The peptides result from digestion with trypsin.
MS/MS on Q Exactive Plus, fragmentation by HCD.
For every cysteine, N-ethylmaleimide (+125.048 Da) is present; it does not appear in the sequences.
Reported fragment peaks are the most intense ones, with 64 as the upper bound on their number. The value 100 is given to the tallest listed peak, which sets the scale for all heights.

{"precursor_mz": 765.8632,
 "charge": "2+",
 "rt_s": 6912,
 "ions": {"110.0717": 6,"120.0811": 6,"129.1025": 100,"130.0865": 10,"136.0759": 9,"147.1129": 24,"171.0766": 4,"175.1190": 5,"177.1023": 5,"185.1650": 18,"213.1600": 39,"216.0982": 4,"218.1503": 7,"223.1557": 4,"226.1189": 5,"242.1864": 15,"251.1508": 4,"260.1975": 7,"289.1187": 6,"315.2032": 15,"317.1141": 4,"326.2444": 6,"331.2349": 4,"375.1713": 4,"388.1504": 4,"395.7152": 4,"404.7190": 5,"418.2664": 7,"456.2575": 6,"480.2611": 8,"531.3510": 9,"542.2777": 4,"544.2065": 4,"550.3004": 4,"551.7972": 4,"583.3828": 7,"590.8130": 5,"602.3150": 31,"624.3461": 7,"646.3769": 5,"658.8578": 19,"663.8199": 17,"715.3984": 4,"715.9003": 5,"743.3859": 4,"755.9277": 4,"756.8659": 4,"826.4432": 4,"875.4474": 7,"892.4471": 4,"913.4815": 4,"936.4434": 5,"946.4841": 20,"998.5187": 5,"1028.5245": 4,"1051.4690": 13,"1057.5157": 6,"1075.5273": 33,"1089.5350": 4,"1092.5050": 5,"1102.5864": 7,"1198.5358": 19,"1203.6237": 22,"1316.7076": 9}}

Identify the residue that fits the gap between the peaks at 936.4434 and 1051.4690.
The spacing comes out at 115.0256. That corresponds to aspartate (D), residue mass 115.0269.

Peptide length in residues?
The peptide is 13 residues long.

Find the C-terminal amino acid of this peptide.
K (lysine).

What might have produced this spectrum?
1. GFKFDEQEFNAAK: 99%

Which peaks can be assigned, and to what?
129.1025: y1-H2O
147.1129: y1
1198.5358: y10
663.8199: y11++
1051.4690: y9
130.0865: y1-NH3
480.2611: b4
218.1503: y2
120.0811: immonium F
936.4434: y8
177.1023: a2
756.8659: precursor-H2O++
550.3004: y5
Likely also present: VLIKEANDDLSALK, charge 2, m/z 764.93; its peaks: b2 213.1600, y2 260.1975, b3 326.2444, y3 331.2349, y4 418.2664, y5 531.3510, b5 583.3828, y6 646.3769, y8 875.4474, y9 946.4841, b9 998.5187, y10 1075.5273, y11 1203.6237, y12 1316.7076